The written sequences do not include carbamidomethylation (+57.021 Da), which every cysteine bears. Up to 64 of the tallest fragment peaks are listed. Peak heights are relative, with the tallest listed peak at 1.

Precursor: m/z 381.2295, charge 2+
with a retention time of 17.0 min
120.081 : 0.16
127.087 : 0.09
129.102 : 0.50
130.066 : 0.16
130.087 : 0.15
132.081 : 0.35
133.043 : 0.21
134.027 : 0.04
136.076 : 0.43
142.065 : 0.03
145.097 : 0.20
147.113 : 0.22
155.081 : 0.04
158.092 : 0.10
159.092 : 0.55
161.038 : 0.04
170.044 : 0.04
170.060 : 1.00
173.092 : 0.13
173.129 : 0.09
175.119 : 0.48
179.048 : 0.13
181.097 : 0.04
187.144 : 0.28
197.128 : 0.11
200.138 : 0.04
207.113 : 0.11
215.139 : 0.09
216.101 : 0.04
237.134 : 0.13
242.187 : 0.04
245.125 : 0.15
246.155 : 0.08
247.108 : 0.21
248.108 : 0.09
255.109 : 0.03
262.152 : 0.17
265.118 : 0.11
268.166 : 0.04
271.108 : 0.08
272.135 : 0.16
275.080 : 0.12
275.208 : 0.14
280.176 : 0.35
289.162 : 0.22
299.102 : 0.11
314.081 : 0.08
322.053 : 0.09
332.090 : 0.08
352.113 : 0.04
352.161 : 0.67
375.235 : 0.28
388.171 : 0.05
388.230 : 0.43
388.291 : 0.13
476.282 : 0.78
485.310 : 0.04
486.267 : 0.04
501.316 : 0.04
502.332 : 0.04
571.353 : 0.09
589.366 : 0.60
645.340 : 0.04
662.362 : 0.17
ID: ATLTISR - 0.99
Chemical formula: C32H60N10O11; Precursor error: +0.2 ppm; Share of listed intensity explained: 26%; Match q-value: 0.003; Cleavage: one end was not made by the enzyme
Fragment matches:
175.119,y1
262.152,y2
375.235,y3
476.282,y4
589.366,y5
173.092,b2
158.092,y1-NH3
245.125,y2-NH3
571.353,y5-H2O
155.081,b2-H2O
268.166,b3-H2O
145.097,a2

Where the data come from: The sample comes from Homo sapiens. Serum proteomes were profiled longitudinally in mother-infant dyads with HLA-conferred type 1 diabetes susceptibility, where infants were weaned to extensively hydrolyzed or regular infant formula. Maternal samples were taken in pregnancy, at delivery and postpartum, and infant samples from cord blood onward, to study feeding effects, dyad correlations and perinatal and age-related changes. Sample conditions: material: serum; clinical group: HLA-conferred type 1 diabetes risk. Enzymatic digestion was performed using trypsin. Instrument = Q Exactive HF; fragmentation = HCD.